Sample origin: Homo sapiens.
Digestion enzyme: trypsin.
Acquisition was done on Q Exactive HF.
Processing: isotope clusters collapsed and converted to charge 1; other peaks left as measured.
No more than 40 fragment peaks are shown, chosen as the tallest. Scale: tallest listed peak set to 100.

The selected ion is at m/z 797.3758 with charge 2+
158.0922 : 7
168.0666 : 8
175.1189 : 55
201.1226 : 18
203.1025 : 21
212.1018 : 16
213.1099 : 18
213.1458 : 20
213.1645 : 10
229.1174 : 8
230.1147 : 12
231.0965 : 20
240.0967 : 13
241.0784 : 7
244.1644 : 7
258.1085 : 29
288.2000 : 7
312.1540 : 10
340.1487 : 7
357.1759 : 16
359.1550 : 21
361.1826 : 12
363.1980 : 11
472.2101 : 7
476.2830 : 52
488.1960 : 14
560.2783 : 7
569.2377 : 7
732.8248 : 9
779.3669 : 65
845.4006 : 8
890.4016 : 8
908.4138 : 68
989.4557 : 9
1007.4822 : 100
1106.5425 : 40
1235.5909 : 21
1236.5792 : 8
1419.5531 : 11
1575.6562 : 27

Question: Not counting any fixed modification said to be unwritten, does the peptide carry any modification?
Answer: No, none to report.

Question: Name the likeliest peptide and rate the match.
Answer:
#1 TEQEVVEGMDISTR: 0.99

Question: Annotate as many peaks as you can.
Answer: {"y1 +R": 175.12, "y3 +ST": 363.20, "y4 +I": 476.28, "y7 +GMD": 779.37, "y8 +E": 908.41, "y9 +V": 1007.48, "y10 +V": 1106.54, "y11 +E": 1235.59, "b2 +TE": 231.10, "b3 +Q": 359.16, "b4 +E": 488.20, "y1-NH3": 158.09, "y8-H2O": 890.40, "a2": 203.10, "IS internal": 201.12, "EV internal": 229.12, "EQ-CO internal": 230.11, "EQ-H2O internal": 240.10, "EQ internal": 258.11, "QEV internal": 357.18}